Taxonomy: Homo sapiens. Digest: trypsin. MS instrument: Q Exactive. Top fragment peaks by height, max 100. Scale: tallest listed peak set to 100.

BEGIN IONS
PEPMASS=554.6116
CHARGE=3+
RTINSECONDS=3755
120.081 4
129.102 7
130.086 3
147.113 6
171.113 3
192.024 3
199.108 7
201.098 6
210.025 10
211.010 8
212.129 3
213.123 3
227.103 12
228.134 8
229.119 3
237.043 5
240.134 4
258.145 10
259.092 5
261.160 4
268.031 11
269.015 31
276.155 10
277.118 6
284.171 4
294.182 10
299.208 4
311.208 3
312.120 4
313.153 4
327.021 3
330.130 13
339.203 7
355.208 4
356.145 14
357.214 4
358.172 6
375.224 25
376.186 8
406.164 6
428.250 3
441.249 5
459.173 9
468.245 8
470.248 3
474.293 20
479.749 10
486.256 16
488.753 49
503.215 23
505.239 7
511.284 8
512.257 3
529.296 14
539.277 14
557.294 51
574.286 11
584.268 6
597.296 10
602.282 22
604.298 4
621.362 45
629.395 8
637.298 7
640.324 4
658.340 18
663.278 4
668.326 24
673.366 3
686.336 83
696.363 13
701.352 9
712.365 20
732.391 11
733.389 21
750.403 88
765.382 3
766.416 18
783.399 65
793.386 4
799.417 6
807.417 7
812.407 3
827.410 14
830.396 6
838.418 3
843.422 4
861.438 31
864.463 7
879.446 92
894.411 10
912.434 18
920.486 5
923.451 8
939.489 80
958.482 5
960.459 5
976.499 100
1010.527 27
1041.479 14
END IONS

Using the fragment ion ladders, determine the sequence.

At charge 3+, a precursor m/z of 554.6116 gives a neutral mass of 1660.813 Da.

The y series is read from the C-terminus and starts from water plus a proton (19.018):
y1 147.113: +128.095 = K
y2 276.155: +129.042 = E
y3 375.224: +99.069 = V
y4 474.293: +99.069 = V
y5 621.362: +147.069 = F
y6 750.403: +129.041 = E
y7 879.446: +129.043 = E
y8 976.499: +97.053 = P
Difference between MH+ and the last y ion: 685.32 = unidentified residues

b ladder (N-terminus first), start = proton (1.007):
b 357.214: +356.207 = unidentified residues
b 486.256: +129.042 = E
b 557.294: +71.038 = A
b 686.336: +129.042 = E
b 912.434: +226.098 = a gap that fits E + P (order open)
b 1041.479: +129.045 = E

These singly charged ions give only part of the sequence: <gap 356.207>EAEPEEFVVEK.

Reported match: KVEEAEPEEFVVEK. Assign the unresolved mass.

356.207 = KVE (calculated 356.206)
Whole peptide: calculated 1660.820 Da, measured 1660.813.

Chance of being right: 0.99
Fragment matches: 976.499 = y8 | 879.446 = y7 | 750.403 = y6 | 686.336 = b6 | 557.294 = b5 | 488.753 = y8^2 | 621.362 = y5 | 861.438 = y7-H2O | 375.224 = y3 | 668.326 = b6-H2O | 503.215 = internal-PEEF | 602.282 = internal-PEEFV | 474.293 = y4 | 658.340 = a6 | 912.434 = b8 | 486.256 = b4 | 356.145 = internal-EPE | 539.277 = b5-H2O | 1041.479 = b9 | 529.296 = a5 | 330.130 = internal-EEA | 227.103 = internal-EP | 732.391 = y6-H2O | 276.155 = y2 | 258.145 = y2-H2O | 479.749 = y8-H2O^2 | 701.352 = internal-PEEFVV | 459.173 = internal-EEAE | 468.245 = b4-H2O | 376.186 = internal-EFV | 129.102 = y1-H2O | 199.108 = internal-EP-CO | 339.203 = b3-H2O | 147.113 = y1 | 277.118 = internal-EF | 406.164 = internal-EEF | 958.482 = y8-H2O | 259.092 = internal-EE | 120.081 = imm. F | 357.214 = b3 | 312.120 = internal-EEA-H2O | 130.086 = y1-NH3 | 765.382 = b7-H2O | 229.119 = internal-VE